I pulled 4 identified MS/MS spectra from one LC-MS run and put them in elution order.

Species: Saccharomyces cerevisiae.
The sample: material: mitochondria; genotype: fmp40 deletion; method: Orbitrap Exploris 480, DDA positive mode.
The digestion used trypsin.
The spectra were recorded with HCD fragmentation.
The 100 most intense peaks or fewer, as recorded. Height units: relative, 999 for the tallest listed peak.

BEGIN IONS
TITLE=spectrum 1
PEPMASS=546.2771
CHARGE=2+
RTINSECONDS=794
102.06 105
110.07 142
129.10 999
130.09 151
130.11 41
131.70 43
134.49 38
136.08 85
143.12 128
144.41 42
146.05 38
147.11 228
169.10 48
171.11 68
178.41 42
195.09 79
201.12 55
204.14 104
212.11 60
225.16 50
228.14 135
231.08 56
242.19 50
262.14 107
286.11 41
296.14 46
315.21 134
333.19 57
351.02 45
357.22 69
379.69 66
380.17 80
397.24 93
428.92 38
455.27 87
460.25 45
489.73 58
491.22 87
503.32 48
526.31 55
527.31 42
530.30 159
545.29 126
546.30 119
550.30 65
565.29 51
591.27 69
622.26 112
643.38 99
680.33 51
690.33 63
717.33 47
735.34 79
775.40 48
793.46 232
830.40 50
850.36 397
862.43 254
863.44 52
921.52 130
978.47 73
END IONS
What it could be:
* LKDIMNDDK (0.99)
Explained peaks: y1 (147.11), y2 (262.14), y4 (491.22), y5 (622.26), y6 (735.34), y7 (850.36), y8 (978.47), y8 2+ (489.73), b2 (242.19), b3 (357.22), b7 (830.40), y1-H2O (129.10), y1-NH3 (130.09), y6-H2O (717.33), b2-NH3 (225.16), y1-H2O isotope (130.11)
Looks chimeric with: GHGQPNVGTM[Oxidation]LGSAPAK, 3+, precursor 546.61. Ions: b2 (195.09), y3 (315.21), b4 (380.17), b6 (591.27), y7 (643.38)

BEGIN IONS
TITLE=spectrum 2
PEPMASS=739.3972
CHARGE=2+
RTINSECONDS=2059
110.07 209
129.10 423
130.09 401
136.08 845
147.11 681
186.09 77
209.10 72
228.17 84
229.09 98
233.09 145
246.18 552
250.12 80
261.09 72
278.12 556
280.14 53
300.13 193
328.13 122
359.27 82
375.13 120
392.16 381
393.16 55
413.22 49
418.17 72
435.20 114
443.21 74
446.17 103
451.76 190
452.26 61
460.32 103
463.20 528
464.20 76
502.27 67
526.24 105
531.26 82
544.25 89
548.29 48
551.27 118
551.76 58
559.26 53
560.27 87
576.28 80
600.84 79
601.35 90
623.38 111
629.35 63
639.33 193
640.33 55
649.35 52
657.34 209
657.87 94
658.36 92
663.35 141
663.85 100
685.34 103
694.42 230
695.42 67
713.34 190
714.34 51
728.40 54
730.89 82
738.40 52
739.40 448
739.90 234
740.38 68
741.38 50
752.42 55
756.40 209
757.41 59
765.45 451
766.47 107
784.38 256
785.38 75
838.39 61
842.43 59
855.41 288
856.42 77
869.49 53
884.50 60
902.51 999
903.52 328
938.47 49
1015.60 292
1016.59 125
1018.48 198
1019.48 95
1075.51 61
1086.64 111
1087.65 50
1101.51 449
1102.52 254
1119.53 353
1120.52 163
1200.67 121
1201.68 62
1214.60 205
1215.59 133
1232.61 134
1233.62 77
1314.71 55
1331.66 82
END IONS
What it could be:
* YNNAIHAAYTIVK (0.99)
Explained peaks: y1 (147.11), y2 (246.18), y3 (359.27), y4 (460.32), y5 (623.38), y6 (694.42), y7 (765.45), y8 (902.51), y8 2+ (451.76), y9 (1015.60), y10 (1086.64), y11 (1200.67), y11 2+ (600.84), y12 (1314.71), y12 2+ (657.87), b2 (278.12), b3 (392.16), b4 (463.20), b5 (576.28), b6 (713.34), b7 (784.38), b8 (855.41), b9 (1018.48), b10 (1119.53), b10 2+ (560.27), b11 (1232.61), y1-H2O (129.10), y1-NH3 (130.09), y2-H2O (228.17), y8-H2O (884.50), y12-NH3 2+ (649.35), b2-NH3 (261.09), b3-NH3 (375.13), b4-NH3 (446.17), b5-NH3 (559.26), b8-NH3 (838.39), b10-H2O (1101.51), b10-H2O 2+ (551.27), b11-H2O (1214.60), b12-H2O 2+ (657.34), a2 (250.12), a4 (435.20), a6 (685.34), precursor-NH3 2+ (730.89), precursor 2+ (739.40), internal-NA (186.09), internal-HA (209.10), internal-NN (229.09), internal-HAA (280.14), internal-NNA (300.13), internal-NNAI (413.22), internal-HAAY (443.21), immonium H (110.07), immonium Y (136.08), b3 isotope (393.16), y8 2+ isotope (452.26), b4 isotope (464.20), b10-H2O 2+ isotope (551.76), y11 2+ isotope (601.35), y6 isotope (695.42), b6 isotope (714.34), precursor 2+ isotope (739.90), b7 isotope (785.38), b8 isotope (856.42), y8 isotope (903.52), y9 isotope (1016.59), b9 isotope (1019.48), y10 isotope (1087.65), b10-H2O isotope (1102.52), b10 isotope (1120.52), y11 isotope (1201.68), b11-H2O isotope (1215.59), b11 isotope (1233.62)

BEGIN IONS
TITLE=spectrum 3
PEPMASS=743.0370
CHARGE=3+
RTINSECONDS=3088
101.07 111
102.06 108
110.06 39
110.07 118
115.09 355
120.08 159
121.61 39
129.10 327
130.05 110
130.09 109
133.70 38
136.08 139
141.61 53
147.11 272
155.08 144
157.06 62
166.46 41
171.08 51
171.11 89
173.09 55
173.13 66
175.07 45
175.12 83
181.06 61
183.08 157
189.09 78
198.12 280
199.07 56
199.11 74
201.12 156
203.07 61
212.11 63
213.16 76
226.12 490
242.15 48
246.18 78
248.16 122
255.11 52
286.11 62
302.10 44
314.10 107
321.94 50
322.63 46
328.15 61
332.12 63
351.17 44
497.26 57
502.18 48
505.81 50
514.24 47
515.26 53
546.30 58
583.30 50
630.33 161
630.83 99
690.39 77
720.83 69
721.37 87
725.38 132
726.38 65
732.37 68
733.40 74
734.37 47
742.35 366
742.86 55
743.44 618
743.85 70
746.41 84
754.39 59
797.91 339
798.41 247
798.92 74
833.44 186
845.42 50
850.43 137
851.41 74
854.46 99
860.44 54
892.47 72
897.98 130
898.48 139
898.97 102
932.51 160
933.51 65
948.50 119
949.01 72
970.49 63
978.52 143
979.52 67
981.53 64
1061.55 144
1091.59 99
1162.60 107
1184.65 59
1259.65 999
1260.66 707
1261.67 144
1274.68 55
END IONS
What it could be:
* [Acetyl]-SSDTSLSESSLLKEESGSLTK (0.99)
Explained peaks: y1 (147.11), y2 (248.16), y7 (721.37), y8 (850.43), y9 (978.52), y10 (1091.59), y10 2+ (546.30), y14 2+ (754.39), y15 2+ (797.91), y16 2+ (854.46), y17 2+ (897.98), y18 2+ (948.50), b1 (130.05), b3 (332.12), y1-H2O (129.10), y1-NH3 (130.09), y12-NH3 (1274.68), b2-H2O (199.07), b3-H2O (314.10), b5-H2O (502.18), a1 (102.06), a2 (189.09), y15 2+ isotope (798.41), y15 2+ 2nd isotope (798.92), y17 2+ isotope (898.48)

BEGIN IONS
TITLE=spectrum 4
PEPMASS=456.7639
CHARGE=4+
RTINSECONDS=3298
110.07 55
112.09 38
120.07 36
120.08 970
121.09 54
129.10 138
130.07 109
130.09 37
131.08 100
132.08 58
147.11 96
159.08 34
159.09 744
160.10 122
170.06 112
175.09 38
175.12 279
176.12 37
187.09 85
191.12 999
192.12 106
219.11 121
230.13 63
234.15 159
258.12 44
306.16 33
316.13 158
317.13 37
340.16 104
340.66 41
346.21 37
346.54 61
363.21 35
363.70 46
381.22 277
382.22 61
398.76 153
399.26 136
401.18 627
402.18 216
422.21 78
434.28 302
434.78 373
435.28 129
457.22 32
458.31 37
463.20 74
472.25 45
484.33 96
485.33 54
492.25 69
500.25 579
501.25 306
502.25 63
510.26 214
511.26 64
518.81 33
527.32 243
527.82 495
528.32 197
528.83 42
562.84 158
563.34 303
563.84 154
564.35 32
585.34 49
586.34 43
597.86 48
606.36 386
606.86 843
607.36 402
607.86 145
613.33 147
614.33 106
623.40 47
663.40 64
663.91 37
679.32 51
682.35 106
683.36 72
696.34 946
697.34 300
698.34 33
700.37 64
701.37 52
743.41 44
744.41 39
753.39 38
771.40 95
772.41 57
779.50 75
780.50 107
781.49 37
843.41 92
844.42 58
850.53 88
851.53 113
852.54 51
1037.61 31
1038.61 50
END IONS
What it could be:
* REDVLSAWAGVRPLVR (0.99)
Explained peaks: y1 (175.12), y4 (484.33), y7 2+ (398.76), y8 2+ (434.28), y9 2+ (527.32), y10 2+ (562.84), y11 2+ (606.36), b3 (401.18), b4 (500.25), b5 (613.33), b6 (700.37), b7 (771.40), y5-NH3 (623.40), y7-NH3 (779.50), y8-NH3 (850.53), y9-NH3 2+ (518.81), b6-H2O (682.35), b7-H2O (753.39), a4 (472.25), a5 (585.34), a7 (743.41), immonium R-NH3 (112.09), immonium W (159.09), immonium W isotope (160.10), y1 isotope (176.12), y7 2+ isotope (399.26), b3 isotope (402.18), y4 isotope (485.33), b4 isotope (501.25), b4 2nd isotope (502.25), b5 isotope (614.33), b6-H2O isotope (683.36), b6 isotope (701.37), a7 isotope (744.41), b7 isotope (772.41)
Looks chimeric with: AFWEFSK, 2+, precursor 457.73. Ions: y1 (147.11), b2 (219.11), y2 (234.15), y3 (381.22), y4 (510.26), y5 (696.34), y6 (843.41)